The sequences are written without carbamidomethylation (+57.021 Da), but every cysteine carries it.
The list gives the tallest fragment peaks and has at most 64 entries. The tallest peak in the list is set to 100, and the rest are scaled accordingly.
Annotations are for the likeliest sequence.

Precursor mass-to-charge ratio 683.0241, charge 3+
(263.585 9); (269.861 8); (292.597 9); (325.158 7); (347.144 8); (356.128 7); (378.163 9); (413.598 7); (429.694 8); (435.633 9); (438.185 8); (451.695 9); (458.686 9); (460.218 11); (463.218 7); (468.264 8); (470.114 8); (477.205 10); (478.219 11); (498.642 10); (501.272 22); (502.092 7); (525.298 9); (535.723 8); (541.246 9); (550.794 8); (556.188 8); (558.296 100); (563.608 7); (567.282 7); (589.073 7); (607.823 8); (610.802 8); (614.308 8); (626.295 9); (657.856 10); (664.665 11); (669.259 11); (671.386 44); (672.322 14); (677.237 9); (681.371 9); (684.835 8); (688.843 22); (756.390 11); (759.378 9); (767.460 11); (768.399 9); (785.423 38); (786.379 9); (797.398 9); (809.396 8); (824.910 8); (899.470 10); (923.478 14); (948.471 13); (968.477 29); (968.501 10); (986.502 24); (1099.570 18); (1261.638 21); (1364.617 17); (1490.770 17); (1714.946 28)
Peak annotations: 558.30 is y(6) | 671.39 is y(7) | 785.42 is y(8) | 968.48 is b(9)-H2O | 1714.95 is y(16) | 986.50 is b(9) | 688.84 is b(12)++ | 501.27 is y(5) | 1099.57 is b(10) | 899.47 is b(8) | 768.40 is y(8)-NH3 | 786.38 is b(7)
Match: ANM(+15.99)PDKIISLYNIGPAASR
ID confidence: 0.35
Next best: something else, 0.65
Precursor neutral mass: 2046.050 Da

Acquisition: Enzyme: trypsin. Spectra were acquired by CID fragmentation; the instrument was timsTOF Pro.